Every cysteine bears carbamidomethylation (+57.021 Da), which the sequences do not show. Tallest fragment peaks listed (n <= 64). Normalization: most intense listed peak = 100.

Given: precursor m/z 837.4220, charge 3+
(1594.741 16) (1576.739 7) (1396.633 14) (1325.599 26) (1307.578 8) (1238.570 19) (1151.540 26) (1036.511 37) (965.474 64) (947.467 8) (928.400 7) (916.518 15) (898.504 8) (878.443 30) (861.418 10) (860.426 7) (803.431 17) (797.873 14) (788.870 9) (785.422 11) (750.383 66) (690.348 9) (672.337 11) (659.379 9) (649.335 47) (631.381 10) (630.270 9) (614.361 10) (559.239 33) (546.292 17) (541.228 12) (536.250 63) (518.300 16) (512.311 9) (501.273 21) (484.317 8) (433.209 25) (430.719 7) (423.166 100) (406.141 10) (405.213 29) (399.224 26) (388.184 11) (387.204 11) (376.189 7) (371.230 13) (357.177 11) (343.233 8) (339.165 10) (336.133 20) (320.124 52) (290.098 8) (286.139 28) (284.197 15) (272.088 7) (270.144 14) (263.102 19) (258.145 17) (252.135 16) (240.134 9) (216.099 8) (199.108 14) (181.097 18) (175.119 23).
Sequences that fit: no peptide assigned
Measured neutral mass: 2509.244 Da

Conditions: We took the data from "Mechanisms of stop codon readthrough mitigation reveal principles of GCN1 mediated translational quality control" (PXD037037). Organisms in this study: Caenorhabditis elegans and Homo sapiens. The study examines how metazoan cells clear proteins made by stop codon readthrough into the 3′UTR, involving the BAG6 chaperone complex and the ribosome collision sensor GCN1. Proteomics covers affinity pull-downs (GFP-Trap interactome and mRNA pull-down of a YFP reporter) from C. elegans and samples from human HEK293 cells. Protease used: trypsin. Recorded with HCD fragmentation (instrument: Q Exactive HF).